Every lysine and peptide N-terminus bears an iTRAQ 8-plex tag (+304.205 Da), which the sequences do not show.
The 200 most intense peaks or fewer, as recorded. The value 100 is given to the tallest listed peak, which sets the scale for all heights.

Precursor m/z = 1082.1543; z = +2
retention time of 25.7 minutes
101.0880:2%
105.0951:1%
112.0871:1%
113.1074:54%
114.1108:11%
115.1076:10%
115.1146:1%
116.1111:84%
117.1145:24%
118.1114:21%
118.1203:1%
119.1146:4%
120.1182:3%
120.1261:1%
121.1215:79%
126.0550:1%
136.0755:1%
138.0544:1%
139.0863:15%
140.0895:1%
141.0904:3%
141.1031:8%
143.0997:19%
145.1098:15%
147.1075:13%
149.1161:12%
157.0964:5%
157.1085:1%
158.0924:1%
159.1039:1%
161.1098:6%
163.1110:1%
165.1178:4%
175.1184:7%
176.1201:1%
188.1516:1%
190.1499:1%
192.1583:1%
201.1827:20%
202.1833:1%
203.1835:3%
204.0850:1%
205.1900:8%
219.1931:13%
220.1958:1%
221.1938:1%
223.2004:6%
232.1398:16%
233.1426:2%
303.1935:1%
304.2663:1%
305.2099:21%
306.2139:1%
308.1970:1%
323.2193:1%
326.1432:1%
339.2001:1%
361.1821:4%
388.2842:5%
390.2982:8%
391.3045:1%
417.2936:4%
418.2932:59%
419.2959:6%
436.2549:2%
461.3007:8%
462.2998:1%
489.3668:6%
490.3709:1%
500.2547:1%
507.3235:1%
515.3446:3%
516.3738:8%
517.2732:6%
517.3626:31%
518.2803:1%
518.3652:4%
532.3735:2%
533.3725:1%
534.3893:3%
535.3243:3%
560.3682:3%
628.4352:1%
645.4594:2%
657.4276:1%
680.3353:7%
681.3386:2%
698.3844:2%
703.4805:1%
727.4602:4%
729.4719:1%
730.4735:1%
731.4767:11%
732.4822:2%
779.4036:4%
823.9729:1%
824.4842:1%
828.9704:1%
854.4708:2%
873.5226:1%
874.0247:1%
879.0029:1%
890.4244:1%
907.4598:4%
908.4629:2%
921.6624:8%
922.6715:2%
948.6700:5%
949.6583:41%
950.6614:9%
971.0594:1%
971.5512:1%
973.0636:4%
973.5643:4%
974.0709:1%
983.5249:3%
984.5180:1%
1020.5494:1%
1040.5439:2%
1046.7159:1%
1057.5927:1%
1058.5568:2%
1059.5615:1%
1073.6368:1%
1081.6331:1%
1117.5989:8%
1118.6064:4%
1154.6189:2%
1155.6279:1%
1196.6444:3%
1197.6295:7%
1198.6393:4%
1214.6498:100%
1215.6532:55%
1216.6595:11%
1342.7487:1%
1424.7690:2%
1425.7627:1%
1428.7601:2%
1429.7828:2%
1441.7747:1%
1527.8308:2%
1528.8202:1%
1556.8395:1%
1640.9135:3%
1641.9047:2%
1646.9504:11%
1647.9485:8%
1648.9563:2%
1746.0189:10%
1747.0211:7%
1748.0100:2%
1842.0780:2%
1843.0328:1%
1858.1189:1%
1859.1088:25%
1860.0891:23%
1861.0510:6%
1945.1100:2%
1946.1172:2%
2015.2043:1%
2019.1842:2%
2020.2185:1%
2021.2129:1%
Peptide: LVKPPIQVYGVEGR
Chance of being right: 99%
PTMs: only the fixed ones
Molecular formula: C86[13C]14H167N25[15N]2O25
Monoisotopic mass: 2162.3037 Da
Precursor error: -4.5 ppm
Backbone bonds with an ion: 12 of 13
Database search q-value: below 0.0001
Source protein: ATP synthase peripheral stalk subunit OSCP, mitochondrial (A0A3Q1GAY3)
Position in protein: 24-37
Taxon: Acanthochromis polyacanthus
Peak assignments: 112.0871 = Imm-R-NH3 | 113.1074 = tag reporter | 114.1108 = tag reporter | 115.1076 = tag reporter | 115.1146 = tag reporter | 116.1111 = tag reporter | 117.1145 = tag reporter | 118.1114 = tag reporter | 118.1203 = tag reporter | 119.1146 = tag reporter | 120.1182 = tag reporter | 121.1215 = tag reporter | 136.0755 = Imm-Y | 157.0964 = GV internal | 157.1085 = y1-H2O | 158.0924 = y1-NH3 | 175.1184 = y1 | 176.1201 = y1 13C | 232.1398 = y2 | 233.1426 = y2 13C | 305.2099 = cleaved tag | 306.2139 = cleaved tag 13C | 308.1970 = PPI internal | 339.2001 = PIQ internal | 361.1821 = y3 | 390.2982 = a1 | 391.3045 = a1 13C | 418.2932 = b1 | 419.2959 = b1 13C | 436.2549 = PPIQ internal | 489.3668 = a2 | 490.3709 = a2 13C | 517.2732 = y5 | 517.3626 = b2 | 518.2803 = y5 13C | 518.3652 = b2 13C | 532.3735 = VK internal | 533.3725 = VK internal 13C | 535.3243 = PPIQV internal | 680.3353 = y6 | 681.3386 = y6 13C | 698.3844 = PPIQVY internal | 779.4036 = y7 | 823.9729 = y12++ | 907.4598 = y8 | 908.4629 = y8 13C | 921.6624 = a3 | 922.6715 = a3 13C | 949.6583 = b3 | 950.6614 = b3 13C | 1020.5494 = y9 | 1046.7159 = b4 | 1073.6368 = precursor-NH3++ | 1117.5989 = y10 | 1118.6064 = y10 13C | 1196.6444 = y11-H2O | 1197.6295 = y11-NH3 | 1198.6393 = y11-NH3 13C | 1214.6498 = y11 | 1215.6532 = y11 13C | 1216.6595 = y11 13C2 | 1646.9504 = y12 | 1647.9485 = y12 13C | 1648.9563 = y12 13C2 | 1746.0189 = y13 | 1747.0211 = y13 13C | 1748.0100 = y13 13C2

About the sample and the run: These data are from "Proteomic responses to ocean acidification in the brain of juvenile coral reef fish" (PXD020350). Species sampled: Acanthochromis polyacanthus. Experimental condition: material: whole brain; time: juvenile, 5 weeks old; extract: protein, tryptic peptides, SCX fractionated; mixed channels: control and elevated CO2 (short-term, long-term, inter-generational) for sensitive and tolerant parental phenotypes. Digestion protease: trypsin. For these measurements the instrument was Q Exactive HF.